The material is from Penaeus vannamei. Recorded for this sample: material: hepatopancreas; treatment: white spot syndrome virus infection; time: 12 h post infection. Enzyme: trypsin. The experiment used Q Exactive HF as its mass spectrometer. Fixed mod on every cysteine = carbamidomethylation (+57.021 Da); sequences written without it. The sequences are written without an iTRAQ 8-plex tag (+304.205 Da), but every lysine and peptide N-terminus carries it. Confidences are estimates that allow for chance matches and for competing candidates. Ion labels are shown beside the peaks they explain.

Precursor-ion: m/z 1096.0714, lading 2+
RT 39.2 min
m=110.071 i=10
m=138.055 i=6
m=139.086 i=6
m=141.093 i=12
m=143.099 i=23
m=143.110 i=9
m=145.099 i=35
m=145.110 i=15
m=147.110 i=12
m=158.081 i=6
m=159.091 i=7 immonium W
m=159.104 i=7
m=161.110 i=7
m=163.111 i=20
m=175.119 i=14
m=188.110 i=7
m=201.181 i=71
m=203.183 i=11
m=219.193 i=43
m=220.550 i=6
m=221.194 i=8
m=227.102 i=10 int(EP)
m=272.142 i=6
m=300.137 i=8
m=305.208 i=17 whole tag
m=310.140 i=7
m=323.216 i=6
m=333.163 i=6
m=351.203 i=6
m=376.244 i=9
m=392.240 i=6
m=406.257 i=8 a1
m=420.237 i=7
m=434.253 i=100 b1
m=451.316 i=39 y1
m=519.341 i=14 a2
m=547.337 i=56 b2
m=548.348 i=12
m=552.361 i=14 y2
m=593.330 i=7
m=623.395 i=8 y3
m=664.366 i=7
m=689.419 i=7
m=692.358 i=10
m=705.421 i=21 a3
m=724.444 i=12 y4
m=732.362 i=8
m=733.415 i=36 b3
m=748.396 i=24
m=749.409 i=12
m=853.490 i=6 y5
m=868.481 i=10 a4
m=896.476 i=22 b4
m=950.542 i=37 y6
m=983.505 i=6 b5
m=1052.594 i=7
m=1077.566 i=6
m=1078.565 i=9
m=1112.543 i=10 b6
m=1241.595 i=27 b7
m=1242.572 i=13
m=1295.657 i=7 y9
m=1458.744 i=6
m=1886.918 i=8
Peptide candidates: {"ELWYSEEPETATK": "99%"}
Mods: only the fixed ones | Molecular formula: C85[13C]14H151N21[15N]2O32 | Precursor error: -1.1 ppm | Cleavages seen: 12 of 12 | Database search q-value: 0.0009 | Precursor neutral mass: 2190.128 Da